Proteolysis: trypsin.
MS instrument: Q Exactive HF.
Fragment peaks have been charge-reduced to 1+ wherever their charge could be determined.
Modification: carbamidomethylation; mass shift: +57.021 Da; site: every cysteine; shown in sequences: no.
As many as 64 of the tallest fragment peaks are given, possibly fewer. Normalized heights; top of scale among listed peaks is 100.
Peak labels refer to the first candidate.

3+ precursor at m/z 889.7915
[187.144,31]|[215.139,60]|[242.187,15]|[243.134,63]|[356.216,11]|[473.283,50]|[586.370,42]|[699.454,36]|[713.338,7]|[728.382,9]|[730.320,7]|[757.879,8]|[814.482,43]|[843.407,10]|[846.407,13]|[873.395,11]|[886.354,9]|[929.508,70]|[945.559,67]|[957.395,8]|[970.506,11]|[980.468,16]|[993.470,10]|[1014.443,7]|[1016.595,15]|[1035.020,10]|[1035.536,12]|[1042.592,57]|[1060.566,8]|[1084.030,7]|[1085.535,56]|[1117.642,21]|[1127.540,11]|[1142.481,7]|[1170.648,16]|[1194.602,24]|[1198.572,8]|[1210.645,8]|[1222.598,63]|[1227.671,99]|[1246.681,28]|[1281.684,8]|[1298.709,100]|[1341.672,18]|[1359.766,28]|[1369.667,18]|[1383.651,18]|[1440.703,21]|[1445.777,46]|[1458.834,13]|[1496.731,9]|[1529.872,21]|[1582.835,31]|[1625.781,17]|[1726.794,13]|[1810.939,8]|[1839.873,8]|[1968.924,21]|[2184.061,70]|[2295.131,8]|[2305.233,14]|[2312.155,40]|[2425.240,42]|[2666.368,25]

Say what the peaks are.
  473.283 y5
  586.370 y6 +I
  699.454 y7 +I
  814.482 y8 +D
  929.508 y9 +D
  1042.592 y10 +L
  1170.648 y11 +Q
  1227.671 y12 +G
  1298.709 y13 +A
  1445.777 y14 +F
  1582.835 y15 +H
  1810.939 y17 +LD
  1035.020 y19(2+) +EE
  2184.061 y20 +D
  2312.155 y21 +K
  2425.240 y22 +L
  243.134 b2 +LE
  356.216 b3 +L
  728.382 b6 +KDE
  970.506 b8 +EL
  1085.535 b9 +D
  1222.598 b10 +H
  1369.667 b11 +F
  1440.703 b12 +A
  1625.781 b14 +GQ
  1968.924 b17 +LDD
  1210.645 y12-NH3
  1281.684 y13-NH3
  1084.030 y20-NH3(2+)
  2295.131 y21-NH3
  215.139 a2
  1194.602 a10
  1341.672 a11
  242.187 int(LK)

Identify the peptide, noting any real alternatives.
LELKDEELDHFAGQLDDIIGAVAR, 0.99

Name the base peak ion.
The ion y13 accounts for m/z 1298.709: the last 13 residues (AGQLDDIIGAVAR), charge 1+.

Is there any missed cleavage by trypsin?
1 found, after K4.

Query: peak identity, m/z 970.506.
m/z 970.506 is assigned as b8, that is, the first 8 residues (LELKDEEL), charge 1+.